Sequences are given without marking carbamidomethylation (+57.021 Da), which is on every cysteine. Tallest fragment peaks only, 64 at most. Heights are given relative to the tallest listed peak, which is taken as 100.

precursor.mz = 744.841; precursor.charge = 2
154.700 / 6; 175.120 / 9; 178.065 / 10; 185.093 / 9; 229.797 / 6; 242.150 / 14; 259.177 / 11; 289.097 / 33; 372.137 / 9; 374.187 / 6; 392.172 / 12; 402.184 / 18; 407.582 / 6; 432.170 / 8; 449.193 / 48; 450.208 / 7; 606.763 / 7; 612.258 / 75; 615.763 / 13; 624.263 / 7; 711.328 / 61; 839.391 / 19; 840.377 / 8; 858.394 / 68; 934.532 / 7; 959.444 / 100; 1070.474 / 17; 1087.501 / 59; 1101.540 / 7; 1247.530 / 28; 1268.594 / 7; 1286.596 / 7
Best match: QCLQGPCRPGCR, probability 70%
Peak identities: 175.120 -> y1 | 392.172 -> y3 | 959.444 -> y8 | 1087.501 -> y9 | 289.097 -> b2 | 402.184 -> b3 | 1070.474 -> y9-NH3 | 374.187 -> a3

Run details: Recorded for this sample: organism: Plasmodium falciparum; strain: NF54; extract: streptavidin pull-down of biotinylated proteins; method: nanoLC-MS/MS Orbitrap Exploris 480 DDA positive mode. The digest was prepared with trypsin. Fragmentation mode: HCD.